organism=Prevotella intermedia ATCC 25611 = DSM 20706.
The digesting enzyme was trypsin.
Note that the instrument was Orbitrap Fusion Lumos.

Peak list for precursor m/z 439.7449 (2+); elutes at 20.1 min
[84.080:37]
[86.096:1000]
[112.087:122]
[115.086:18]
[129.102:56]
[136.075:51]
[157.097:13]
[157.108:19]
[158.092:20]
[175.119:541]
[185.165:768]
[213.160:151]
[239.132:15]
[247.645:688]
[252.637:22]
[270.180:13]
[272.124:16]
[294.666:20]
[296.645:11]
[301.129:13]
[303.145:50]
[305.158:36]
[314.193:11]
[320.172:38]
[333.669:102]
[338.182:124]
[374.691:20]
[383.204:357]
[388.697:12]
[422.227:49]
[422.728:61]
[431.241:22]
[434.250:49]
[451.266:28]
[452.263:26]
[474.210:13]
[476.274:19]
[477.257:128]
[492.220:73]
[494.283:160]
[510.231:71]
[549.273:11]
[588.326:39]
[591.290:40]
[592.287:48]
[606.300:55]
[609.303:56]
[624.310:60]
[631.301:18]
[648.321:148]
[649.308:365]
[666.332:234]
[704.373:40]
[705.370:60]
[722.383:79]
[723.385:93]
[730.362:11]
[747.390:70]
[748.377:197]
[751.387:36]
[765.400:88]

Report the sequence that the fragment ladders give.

Converting the precursor at m/z 439.7449 (2+) to neutral mass gives 877.475 Da.

Reading from the C-terminal end, the y series starts at water plus a proton (19.018):
y1 175.119: +156.101 = R
y3 494.283: +319.164 = tentatively R + Y, order unknown
y5 666.332: +172.049 = tentatively D + G, order unknown
y6 765.400: +99.068 = V
MH+ - last y ion: 113.08 = L/I

With a proton (1.007) as the starting point, the b ladder from the N-terminus reads:
b2 213.160: +212.153 = tentatively L/I + V, order unknown
b3 270.180: +57.020 = G
b 704.373: +434.193 = unidentified residues
MH+ less water exceeds the last b ion by 156.10, corresponding to R

From b 270.180, y 494.283 and the neutral mass: 115.03 = D

From these steps alone: LVGD(319.164 Da)R. L is written for L/I.

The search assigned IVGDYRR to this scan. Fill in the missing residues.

319.164 = YR (calculated 319.164)
Its calculated mass is 877.477 Da, and the precursor gives 877.475.

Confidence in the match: 0.99
Matched peaks: 86.10 [imm(L/I)]; 112.09 [imm(R-NH3)]; 129.10 [VG-CO internal]; 136.08 [imm(Y)]; 157.10 [VG internal]; 157.11 [y1-H2O]; 158.09 [y1-NH3]; 175.12 [y1]; 185.17 [a2]; 213.16 [b2]; 270.18 [b3]; 272.12 [VGD internal]; 296.65 [y4-NH3^2]; 305.16 [y4^2]; 314.19 [y2-NH3]; 320.17 [YR internal]; 333.67 [y5^2]; 374.69 [y6-NH3^2]; 383.20 [y6^2]; 476.27 [y3-H2O]; 477.26 [y3-NH3]; 492.22 [GDYR internal]; 494.28 [y3]; 592.29 [y4-NH3]; 648.32 [y5-H2O]; 649.31 [y5-NH3]; 666.33 [y5]; 704.37 [b6]; 747.39 [y6-H2O]; 748.38 [y6-NH3]; 765.40 [y6]